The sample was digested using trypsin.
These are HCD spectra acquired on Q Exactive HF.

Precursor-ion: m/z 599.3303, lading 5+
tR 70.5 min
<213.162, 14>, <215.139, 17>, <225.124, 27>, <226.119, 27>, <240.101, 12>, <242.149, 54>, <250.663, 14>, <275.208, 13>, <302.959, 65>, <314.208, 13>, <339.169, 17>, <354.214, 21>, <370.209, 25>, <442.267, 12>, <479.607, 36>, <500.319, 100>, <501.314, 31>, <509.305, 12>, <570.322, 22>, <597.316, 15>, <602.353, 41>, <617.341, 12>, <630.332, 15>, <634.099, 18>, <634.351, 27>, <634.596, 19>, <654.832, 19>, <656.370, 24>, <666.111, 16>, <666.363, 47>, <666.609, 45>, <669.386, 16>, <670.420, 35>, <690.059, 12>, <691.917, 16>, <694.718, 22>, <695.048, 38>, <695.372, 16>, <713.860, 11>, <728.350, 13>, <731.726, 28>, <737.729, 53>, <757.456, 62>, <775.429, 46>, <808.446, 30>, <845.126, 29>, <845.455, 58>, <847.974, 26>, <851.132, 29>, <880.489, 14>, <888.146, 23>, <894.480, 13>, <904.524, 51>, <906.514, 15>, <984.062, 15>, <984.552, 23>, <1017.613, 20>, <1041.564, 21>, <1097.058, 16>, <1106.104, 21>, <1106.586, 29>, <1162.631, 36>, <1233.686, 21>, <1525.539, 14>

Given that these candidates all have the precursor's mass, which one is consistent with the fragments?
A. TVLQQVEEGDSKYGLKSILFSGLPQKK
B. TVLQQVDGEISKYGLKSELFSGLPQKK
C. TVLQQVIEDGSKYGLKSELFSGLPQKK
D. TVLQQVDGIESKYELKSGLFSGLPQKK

The answer is TVLQQVIEDGSKYGLKSELFSGLPQKK, option C.

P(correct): 99%
Annotated peaks: 213.162 = VL internal, 226.119 = PQ internal, 242.149 = y4-NH3 2+, 250.663 = y4 2+, 275.208 = y2, 314.208 = b3, 354.214 = PQK internal, 370.209 = LQQ internal, 442.267 = b4, 500.319 = y4, 509.305 = y9 2+, 570.322 = b5, 617.341 = y11 2+, 656.370 = y18 3+, 669.386 = b6, 670.420 = y6, 694.718 = y19 3+, 695.048 = y19 3+ isotope, 737.729 = y20 3+, 757.456 = y7, 775.429 = y21 3+, 808.446 = y22 3+, 847.974 = y15 2+, 851.132 = y23 3+, 880.489 = b16 2+, 904.524 = y8, 984.062 = y18 2+, 1017.613 = y9, 1041.564 = y19 2+, 1162.631 = y21 2+, 1233.686 = y11